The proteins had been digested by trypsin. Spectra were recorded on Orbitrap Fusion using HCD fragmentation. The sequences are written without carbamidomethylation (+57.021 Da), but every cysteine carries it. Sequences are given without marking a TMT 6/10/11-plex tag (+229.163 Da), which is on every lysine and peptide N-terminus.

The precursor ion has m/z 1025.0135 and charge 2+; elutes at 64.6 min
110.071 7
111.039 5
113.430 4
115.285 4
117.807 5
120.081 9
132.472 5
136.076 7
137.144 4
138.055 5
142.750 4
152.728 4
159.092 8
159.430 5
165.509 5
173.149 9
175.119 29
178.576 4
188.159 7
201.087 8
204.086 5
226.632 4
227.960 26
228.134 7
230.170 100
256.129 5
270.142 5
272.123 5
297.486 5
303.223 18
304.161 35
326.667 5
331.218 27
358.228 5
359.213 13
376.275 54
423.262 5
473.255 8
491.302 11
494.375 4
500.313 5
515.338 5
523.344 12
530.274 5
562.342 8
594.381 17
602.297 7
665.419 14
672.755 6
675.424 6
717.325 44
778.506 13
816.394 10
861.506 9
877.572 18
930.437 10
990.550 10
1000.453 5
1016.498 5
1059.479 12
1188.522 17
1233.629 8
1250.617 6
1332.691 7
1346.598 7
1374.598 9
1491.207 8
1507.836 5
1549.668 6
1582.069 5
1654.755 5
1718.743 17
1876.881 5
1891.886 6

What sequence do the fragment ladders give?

Precursor (2+) at m/z 1025.0135: neutral mass 2048.012 Da.

y ions read from the C-terminal end; the starting point is water plus a proton (19.018):
y1 376.275: +357.257 = K(+229.16)
y2 491.302: +115.027 = D
y3 562.342: +71.040 = A
y4 675.424: +113.082 = L/I
y5 861.506: +186.082 = W
y6 990.550: +129.044 = E
y8 1233.629: +243.079 = a gap consistent with D + Q, or E + N
y9 1332.691: +99.062 = V
Gap between the last y ion and the whole peptide (MH+): 716.33 = residues left unassigned

b ladder (N-terminus first), start = proton (1.007):
b1 359.213: +358.206 = E with the terminal +229.16
b2 473.255: +114.042 = N
b3 602.297: +129.042 = E
b4 717.325: +115.028 = D
b5 816.394: +99.069 = V
b6 930.437: +114.043 = N
b7 1059.479: +129.042 = E
b8 1188.522: +129.043 = E
b9 1374.598: +186.076 = W

The assignment is ENEDVNEEWLADK, and calculation gives its mass as 2048.010 Da. Note that the steps do not separate L from I.

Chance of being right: 99%
Explained peaks: imm W = 159.09 | tag ion = 230.17 | a1 = 331.22 | b1 = 359.21 | y1 = 376.28 | b2 = 473.26 | y2 = 491.30 | y3 = 562.34 | b3 = 602.30 | y4 = 675.42 | b4 = 717.33 | b5 = 816.39 | y5 = 861.51 | b6 = 930.44 | y6 = 990.55 | precursor-NH3²⁺ = 1016.50 | b7 = 1059.48 | b8 = 1188.52 | y8 = 1233.63 | y9 = 1332.69 | a9 = 1346.60 | b9 = 1374.60